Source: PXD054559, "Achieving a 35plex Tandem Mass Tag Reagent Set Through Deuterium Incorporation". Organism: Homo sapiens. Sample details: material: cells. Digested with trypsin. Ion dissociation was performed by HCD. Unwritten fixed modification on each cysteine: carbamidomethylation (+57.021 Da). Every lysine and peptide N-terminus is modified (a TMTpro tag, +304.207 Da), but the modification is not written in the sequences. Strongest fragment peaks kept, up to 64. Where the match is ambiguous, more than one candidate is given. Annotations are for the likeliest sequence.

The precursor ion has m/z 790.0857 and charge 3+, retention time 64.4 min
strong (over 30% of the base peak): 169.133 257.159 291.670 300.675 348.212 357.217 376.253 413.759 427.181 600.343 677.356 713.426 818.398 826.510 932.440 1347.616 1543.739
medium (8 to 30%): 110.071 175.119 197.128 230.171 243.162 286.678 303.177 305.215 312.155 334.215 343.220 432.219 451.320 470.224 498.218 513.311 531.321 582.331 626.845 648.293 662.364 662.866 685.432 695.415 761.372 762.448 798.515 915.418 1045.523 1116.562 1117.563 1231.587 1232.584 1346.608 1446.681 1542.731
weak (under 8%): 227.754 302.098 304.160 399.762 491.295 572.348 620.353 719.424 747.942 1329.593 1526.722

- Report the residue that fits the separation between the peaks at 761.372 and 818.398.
  Observed 57.026, residue mass 57.021, matched to glycine (G).

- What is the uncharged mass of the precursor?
  Neutral mass = 3 × (m/z − 1.00728) = 2367.235 Da.

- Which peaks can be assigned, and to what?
  immonium H (110.071) | PV-CO internal (169.133) | y1 (175.119) | PV internal (197.128) | b2 2+ (257.159) | b3-H2O 2+ (291.670) | b3 2+ (300.675) | DDA internal (302.098) | y2 (303.177) | intact tag (305.215) | PVD internal (312.155) | b4-H2O 2+ (348.212) | b4 2+ (357.217) | b1 (376.253) | b5 2+ (413.759) | PVDD internal (427.181) | y3 (432.219) | PVDDA internal (498.218) | b2 (513.311) | a3 (572.348) | b3-H2O (582.331) | b3 (600.343) | b9 2+ (626.845) | y5 (648.293) | b10 2+ (662.364) | b10 2+ iso1 (662.866) | a4 (685.432) | b4-H2O (695.415) | b4 (713.426) | y6 (761.372) | a5 (798.515) | y7 (818.398) | b5 (826.510) | y8-NH3 (915.418) | y8 (932.440) | y9 (1045.523) | y10 (1116.562) | y10 iso1 (1117.563) | y11 (1231.587) | y11 iso1 (1232.584) | y12-NH3 (1329.593) | y12 (1346.608) | y14 (1542.731)

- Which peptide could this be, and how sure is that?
  AHSLLPVDDAINGLSEEQR
P(correct): 99%

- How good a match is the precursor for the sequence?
  By calculation the m/z is 790.0858, which means an error of -0.1 ppm.

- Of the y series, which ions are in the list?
  y1, y2, y3, y5, y6, y7, y8, y9, y10, y11, y12 and y14.